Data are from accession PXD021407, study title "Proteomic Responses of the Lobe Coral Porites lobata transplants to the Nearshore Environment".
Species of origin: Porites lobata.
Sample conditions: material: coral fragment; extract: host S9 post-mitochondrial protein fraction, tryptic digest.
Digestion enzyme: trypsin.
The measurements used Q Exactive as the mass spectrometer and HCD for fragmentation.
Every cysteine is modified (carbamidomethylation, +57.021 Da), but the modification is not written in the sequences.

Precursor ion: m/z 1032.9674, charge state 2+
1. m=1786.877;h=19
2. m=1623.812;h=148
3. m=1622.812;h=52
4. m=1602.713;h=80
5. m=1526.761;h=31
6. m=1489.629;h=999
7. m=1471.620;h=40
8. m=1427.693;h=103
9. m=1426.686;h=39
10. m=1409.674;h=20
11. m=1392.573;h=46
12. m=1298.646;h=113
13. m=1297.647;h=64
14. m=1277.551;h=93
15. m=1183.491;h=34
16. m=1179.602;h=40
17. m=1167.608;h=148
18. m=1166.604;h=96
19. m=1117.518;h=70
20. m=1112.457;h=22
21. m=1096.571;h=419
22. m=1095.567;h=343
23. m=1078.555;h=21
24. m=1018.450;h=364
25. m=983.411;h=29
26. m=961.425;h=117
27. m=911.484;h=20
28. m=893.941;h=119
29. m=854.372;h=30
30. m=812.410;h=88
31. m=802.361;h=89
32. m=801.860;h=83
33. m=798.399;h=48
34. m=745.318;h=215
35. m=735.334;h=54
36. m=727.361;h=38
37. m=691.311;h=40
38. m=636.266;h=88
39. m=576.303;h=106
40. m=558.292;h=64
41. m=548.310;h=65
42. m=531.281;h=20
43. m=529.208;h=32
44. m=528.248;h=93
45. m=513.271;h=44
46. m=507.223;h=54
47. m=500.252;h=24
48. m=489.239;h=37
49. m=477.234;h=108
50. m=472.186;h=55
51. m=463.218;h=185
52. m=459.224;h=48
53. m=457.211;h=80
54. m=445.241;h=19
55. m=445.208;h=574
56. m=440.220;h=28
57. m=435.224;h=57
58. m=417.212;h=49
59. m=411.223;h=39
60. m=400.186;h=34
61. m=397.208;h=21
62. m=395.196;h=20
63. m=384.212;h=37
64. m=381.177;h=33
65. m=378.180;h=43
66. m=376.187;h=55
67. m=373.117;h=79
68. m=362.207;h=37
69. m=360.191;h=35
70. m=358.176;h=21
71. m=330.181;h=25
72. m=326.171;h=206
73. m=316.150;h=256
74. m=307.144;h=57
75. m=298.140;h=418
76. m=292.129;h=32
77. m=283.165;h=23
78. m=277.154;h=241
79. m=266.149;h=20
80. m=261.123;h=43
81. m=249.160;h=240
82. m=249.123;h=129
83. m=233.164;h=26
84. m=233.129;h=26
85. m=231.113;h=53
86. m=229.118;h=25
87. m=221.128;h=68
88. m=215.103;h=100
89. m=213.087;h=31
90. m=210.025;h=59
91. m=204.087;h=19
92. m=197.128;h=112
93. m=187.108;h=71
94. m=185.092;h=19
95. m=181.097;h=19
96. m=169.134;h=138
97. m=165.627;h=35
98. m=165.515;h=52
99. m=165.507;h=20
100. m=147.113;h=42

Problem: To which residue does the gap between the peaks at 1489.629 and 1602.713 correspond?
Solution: Between the peaks lies a gap of 113.084, matching leucine or isoleucine (L/I), for which the residue mass is 113.084.

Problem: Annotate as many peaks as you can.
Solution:
147.113: y1
185.092: int PD-CO
187.108: a2
213.087: int PD
215.103: b2
221.128: int TF-CO
229.118: int EV
231.113: int TF-H2O
249.123: int TF
298.140: b3-H2O
307.144: y2
316.150: b3
326.171: int LPD
362.207: int TFL
373.117: int PDC
378.180: y3
435.224: a4
445.208: b4-H2O
463.218: b4
472.186: int PDCV
507.223: y4
529.208: int PDCVG
548.310: a5
558.292: b5-H2O
576.303: b5
636.266: y5
735.334: y6
745.318: y13²⁺
801.860: y14²⁺
802.361: y14²⁺ M+1
961.425: y8
1018.450: y9
1117.518: y10
1277.551: y11
1392.573: y12
1471.620: y13-H2O
1489.629: y13
1602.713: y14

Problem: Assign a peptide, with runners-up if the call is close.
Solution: DVTFLPDCVGPEVEEACK [very strong]

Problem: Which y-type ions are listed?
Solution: y1, y2, y3, y4, y5, y6, y8, y9, y10, y11, y12, y13 and y14.

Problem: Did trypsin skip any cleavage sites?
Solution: No, none.

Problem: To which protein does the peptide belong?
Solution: Phosphoglycerate kinase (PLOB_00025198, A0ABN8MS29), residues 93 to 110 (not unique: other genes encoding it, 1).